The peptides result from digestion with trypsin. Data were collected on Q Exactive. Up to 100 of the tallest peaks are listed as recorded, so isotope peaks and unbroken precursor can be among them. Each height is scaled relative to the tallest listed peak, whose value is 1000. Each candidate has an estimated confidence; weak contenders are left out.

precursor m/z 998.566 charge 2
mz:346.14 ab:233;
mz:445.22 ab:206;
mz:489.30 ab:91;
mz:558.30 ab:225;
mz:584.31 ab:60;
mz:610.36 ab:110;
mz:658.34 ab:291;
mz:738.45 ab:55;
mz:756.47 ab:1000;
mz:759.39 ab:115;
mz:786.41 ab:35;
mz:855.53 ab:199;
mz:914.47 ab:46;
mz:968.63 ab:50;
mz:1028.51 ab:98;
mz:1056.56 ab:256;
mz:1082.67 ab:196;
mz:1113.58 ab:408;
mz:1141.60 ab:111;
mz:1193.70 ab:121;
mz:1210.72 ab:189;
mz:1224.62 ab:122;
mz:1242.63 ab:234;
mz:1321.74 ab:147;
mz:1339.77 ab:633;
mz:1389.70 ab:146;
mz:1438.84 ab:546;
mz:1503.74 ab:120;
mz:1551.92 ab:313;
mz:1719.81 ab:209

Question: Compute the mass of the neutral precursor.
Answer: The value is 1995.117 Da, the product of (m/z − 1.00728) and 2.

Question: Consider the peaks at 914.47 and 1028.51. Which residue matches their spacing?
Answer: Spacing 114.04 -> asparagine (N), residue mass 114.04.

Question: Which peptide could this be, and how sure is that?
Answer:
1. MVDVLVEQNIVPGIKVDK - 0.99

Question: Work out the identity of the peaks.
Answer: 756.47 y7, 1339.77 y12, 1438.84 y13, 1551.92 y14, 346.14 b3, 558.30 b5, 445.22 b4, 855.53 y8, 1082.67 y10, 1210.72 y11, 1321.74 y12-H2O, 1193.70 y11-NH3, 1141.60 b10, 610.36 PGIKVD internal, 1028.51 b9, 489.30 y4, 738.45 y7-H2O, 968.63 y9, 914.47 b8, 786.41 b7
Likely also present: YIDTNFEGPSLTPDGLEK/2 at m/z 998.49, with 658.34 y6, 759.39 y7, 1056.56 y10, 1113.58 y11, 1242.63 y12, 1389.70 y13, 1503.74 y14, 1719.81 y16